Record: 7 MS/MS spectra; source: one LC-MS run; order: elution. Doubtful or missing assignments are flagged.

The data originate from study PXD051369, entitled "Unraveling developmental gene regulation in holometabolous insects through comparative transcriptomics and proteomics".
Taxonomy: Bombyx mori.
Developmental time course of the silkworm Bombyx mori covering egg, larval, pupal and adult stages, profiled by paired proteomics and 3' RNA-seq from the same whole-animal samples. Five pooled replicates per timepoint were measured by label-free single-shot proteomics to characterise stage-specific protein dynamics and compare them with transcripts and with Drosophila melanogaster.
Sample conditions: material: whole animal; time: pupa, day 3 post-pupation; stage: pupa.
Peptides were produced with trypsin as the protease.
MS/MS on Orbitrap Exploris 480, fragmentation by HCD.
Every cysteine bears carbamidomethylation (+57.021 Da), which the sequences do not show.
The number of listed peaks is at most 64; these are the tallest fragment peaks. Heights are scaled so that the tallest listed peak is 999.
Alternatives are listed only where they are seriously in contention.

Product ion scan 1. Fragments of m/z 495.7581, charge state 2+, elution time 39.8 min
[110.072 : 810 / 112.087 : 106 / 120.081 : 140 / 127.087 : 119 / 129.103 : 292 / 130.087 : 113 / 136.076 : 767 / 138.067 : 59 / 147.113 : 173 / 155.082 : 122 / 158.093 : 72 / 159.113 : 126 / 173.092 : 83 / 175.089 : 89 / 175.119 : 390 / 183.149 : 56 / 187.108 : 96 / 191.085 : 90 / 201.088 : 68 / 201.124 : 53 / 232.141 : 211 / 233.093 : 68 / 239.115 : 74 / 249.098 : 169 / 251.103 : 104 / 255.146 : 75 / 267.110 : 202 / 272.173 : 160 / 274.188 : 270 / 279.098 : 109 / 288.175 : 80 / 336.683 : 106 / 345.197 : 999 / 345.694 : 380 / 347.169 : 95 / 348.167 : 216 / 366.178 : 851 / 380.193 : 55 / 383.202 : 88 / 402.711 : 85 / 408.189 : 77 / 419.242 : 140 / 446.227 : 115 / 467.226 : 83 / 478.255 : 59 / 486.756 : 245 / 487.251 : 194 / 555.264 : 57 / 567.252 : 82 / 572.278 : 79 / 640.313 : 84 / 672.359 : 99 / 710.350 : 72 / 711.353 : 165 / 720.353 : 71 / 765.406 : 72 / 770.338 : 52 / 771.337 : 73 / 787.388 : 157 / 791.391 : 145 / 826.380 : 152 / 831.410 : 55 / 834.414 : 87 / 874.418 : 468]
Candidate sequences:
1. GPAPLAHDGR (moderate, 65%)
Annotation: {"y1": 175.119, "y2": 232.141, "y3": 347.169, "y5": 555.264, "y7": 765.406, "y7++": 383.202, "b2": 155.082, "b8++": 380.193, "y1-NH3": 158.093, "a2": 127.087, "parent-H2O++": 486.756, "parent-NH3++": 487.251, "internal PLAH": 419.242, "immonium H": 110.072, "immonium R-NH3": 112.087}

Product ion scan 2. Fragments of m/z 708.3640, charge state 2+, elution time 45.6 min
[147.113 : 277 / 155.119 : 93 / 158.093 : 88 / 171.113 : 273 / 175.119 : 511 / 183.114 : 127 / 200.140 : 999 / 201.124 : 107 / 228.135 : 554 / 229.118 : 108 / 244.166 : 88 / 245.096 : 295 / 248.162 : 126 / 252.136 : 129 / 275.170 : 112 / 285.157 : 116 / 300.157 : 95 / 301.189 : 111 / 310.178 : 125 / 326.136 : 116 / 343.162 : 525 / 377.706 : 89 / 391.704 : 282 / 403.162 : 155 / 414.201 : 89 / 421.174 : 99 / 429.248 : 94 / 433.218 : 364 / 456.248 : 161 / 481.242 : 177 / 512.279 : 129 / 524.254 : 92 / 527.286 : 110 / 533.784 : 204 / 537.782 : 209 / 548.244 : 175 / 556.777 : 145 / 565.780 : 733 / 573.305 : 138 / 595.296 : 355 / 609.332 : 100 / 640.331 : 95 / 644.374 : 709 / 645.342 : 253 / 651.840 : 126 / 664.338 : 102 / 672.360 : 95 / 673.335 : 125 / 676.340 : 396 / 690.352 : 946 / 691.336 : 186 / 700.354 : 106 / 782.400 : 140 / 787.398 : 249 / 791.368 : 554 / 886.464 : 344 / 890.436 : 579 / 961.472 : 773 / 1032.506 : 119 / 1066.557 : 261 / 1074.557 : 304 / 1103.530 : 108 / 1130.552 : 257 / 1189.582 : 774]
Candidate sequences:
1. GLNPM(ox)VDVTSHTK with an M+1 precursor (strong, 90%)
Cleavages seen: 7 of 12
Annotation: {"y1": 147.113, "y2": 248.162, "y5": 573.305, "y7": 787.398, "y8": 886.464, "y10": 1130.552, "y10++": 565.780, "b2": 171.113, "b3": 285.157, "y10-CH4SO": 1066.557, "y10-CH4SO++": 533.784, "y10-H2O++": 556.777}

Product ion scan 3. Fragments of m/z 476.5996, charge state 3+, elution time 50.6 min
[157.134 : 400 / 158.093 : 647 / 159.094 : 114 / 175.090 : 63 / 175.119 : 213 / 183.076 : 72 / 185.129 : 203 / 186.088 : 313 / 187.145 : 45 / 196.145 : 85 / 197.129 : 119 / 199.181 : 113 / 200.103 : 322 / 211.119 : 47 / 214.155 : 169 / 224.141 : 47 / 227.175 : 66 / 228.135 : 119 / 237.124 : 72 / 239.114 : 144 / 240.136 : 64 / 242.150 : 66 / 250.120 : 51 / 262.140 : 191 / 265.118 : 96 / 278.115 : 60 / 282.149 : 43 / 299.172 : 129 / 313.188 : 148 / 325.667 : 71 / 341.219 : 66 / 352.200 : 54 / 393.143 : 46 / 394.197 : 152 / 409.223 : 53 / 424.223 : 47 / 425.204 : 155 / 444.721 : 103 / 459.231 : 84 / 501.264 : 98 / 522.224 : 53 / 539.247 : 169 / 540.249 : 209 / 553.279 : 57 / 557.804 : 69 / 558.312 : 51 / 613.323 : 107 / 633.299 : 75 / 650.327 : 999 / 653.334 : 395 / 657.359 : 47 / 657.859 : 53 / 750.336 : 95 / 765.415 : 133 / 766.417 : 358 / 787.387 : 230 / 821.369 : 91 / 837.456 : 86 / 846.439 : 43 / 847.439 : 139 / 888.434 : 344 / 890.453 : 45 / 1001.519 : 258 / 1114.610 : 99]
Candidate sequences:
1. IAQIITHPNYTR with an M+1 precursor (very strong, 99%)
Cleavages seen: 9 of 11
Annotation: {"y1": 175.119, "y4": 553.279, "y5": 650.327, "y5++": 325.667, "y6": 787.387, "y6++": 394.197, "y7": 888.434, "y7++": 444.721, "y8": 1001.519, "y8++": 501.264, "y9": 1114.610, "y9++": 557.804, "y11++": 657.359, "b2": 185.129, "b3": 313.188, "y1-NH3": 158.093, "y5-NH3": 633.299, "y10-NH3++": 613.323, "a2": 157.134, "internal II-CO": 199.181, "internal AQ": 200.103, "internal TH-CO": 211.119, "internal QI-CO": 214.155, "internal II": 227.175, "internal YT-CO": 237.124, "internal TH": 239.114, "internal QI": 242.150, "internal NY-CO": 250.120, "internal YT": 265.118, "internal NY": 278.115, "internal ITH": 352.200, "y1-NH3 iso1": 159.094, "y11++ iso1": 657.859}

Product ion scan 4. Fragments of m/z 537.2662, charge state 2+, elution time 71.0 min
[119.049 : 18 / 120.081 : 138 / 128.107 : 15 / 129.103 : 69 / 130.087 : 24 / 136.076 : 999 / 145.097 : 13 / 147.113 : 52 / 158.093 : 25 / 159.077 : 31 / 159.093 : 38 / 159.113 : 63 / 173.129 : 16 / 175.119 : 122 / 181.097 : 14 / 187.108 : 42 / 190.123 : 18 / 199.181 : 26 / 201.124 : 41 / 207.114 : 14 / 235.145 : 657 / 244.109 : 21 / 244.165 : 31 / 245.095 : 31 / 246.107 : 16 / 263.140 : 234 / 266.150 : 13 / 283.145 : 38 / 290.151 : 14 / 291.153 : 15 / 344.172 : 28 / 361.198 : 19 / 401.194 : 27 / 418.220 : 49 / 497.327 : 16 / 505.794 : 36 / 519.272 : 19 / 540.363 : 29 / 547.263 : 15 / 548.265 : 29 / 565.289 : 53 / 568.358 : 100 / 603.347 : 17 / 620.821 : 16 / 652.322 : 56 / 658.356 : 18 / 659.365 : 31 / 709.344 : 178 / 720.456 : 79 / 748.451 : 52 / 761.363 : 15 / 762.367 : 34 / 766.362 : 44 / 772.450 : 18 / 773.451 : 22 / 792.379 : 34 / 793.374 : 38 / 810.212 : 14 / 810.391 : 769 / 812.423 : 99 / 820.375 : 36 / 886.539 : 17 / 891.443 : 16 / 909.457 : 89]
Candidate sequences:
1. YVTGSFGWR with an M+1 precursor (very strong, 99%)
Cleavages seen: 8 of 8
Annotation: {"y1": 175.119, "y2": 361.198, "y3": 418.220, "y4": 565.289, "y4++": 283.145, "y5": 652.322, "y6": 709.344, "y7": 810.391, "y8": 909.457, "b2": 263.140, "y1-NH3": 158.093, "y2-NH3": 344.172, "y3-NH3": 401.194, "y4-NH3": 548.265, "y7-H2O": 792.379, "y8-H2O": 891.443, "a2": 235.145, "internal TG": 159.077, "internal VT-CO": 173.129, "internal VT": 201.124, "internal GW": 244.109, "internal TGS": 246.107, "immonium F": 120.081, "immonium Y": 136.076, "immonium W": 159.093}

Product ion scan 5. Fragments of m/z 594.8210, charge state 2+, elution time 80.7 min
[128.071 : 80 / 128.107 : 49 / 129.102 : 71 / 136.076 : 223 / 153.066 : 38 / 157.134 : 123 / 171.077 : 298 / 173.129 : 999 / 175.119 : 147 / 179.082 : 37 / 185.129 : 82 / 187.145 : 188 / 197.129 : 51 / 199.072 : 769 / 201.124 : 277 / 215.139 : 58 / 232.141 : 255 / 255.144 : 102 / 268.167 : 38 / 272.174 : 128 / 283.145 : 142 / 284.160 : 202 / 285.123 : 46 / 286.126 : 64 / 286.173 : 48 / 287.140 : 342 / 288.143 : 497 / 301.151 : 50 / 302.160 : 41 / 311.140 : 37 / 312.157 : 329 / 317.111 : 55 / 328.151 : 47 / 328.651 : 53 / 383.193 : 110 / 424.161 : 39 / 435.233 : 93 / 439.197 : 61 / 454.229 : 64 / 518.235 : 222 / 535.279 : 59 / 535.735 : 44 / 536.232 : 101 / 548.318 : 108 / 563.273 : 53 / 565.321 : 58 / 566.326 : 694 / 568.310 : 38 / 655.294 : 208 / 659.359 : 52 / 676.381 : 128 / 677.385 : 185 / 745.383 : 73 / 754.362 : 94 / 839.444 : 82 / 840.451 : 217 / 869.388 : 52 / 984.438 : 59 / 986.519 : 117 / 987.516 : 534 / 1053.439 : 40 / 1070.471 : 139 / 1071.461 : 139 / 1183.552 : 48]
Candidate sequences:
1. TVFYQIYPR with an M+2 precursor (very strong, 99%)
Cleavages seen: 7 of 8
Annotation: {"y1": 175.119, "y2": 272.174, "y3": 435.233, "y4": 548.318, "y5": 676.381, "y6": 839.444, "y7": 986.519, "b2": 201.124, "y2-NH3": 255.144, "y5-NH3": 659.359, "a2": 173.129, "internal FYQ": 439.197, "immonium Y": 136.076, "y5 iso1": 677.385, "y6 iso1": 840.451, "y7 iso1": 987.516}

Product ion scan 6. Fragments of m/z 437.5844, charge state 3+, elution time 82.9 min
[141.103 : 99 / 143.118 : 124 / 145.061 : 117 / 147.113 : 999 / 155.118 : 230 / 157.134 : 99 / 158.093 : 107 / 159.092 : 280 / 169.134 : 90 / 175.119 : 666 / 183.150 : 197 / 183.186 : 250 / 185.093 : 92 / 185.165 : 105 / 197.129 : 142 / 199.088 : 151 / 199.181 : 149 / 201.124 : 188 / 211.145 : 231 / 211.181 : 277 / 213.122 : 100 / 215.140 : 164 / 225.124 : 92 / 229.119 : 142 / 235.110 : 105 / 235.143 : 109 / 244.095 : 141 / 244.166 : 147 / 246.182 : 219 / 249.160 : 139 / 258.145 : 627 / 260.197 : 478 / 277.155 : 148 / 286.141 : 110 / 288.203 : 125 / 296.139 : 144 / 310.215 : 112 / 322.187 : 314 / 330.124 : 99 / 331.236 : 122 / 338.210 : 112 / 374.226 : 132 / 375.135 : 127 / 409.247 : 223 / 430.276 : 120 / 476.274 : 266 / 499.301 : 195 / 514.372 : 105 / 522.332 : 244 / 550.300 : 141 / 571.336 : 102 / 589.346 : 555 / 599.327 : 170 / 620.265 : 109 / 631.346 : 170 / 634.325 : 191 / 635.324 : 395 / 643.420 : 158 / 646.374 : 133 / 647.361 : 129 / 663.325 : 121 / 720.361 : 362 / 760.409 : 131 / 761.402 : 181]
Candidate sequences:
1. IKDFN(deam)GLLYVK (strong, 90%)
Cleavages seen: 5 of 10
Annotation: {"y1": 147.113, "y2": 246.182, "y3": 409.247, "y4": 522.332, "y10++": 599.327, "y6-NH3++": 338.210}

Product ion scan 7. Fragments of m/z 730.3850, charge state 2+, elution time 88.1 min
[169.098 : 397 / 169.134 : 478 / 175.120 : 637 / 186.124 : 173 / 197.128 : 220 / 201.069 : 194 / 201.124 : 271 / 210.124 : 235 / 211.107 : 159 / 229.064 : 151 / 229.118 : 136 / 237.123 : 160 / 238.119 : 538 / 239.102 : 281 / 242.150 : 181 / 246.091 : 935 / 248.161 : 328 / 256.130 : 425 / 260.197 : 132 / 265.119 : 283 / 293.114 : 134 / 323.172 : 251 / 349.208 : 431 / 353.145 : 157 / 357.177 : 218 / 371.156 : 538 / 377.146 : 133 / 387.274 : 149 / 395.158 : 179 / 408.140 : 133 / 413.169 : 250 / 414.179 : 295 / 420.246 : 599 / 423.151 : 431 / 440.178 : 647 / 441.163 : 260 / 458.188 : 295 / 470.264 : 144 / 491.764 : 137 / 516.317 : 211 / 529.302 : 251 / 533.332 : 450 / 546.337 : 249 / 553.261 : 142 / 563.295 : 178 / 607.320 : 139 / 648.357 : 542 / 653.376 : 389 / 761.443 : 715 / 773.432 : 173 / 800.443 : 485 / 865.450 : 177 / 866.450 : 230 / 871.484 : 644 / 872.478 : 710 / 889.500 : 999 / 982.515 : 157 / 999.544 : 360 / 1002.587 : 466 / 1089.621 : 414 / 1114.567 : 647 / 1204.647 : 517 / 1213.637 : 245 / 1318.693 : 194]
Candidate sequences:
1. (ac)-VNDSIQLDIATTK (moderate, 80%)
Annotation: {"y2": 248.161, "y3": 349.208, "y4": 420.246, "y5": 533.332, "y6": 648.357, "y7": 761.443, "y8": 889.500, "y9": 1002.587, "y10": 1089.621, "y11": 1204.647, "y12": 1318.693, "b2": 256.130, "b3": 371.156, "b4": 458.188, "y8-H2O": 871.484, "y8-NH3": 872.478, "b2-H2O": 238.119, "b2-NH3": 239.102, "b3-H2O": 353.145, "b4-H2O": 440.178, "b4-NH3": 441.163, "b5-H2O": 553.261, "internal SI": 201.124, "internal LD": 229.118, "internal IQ": 242.150, "internal QLD": 357.177, "internal IQLD": 470.264}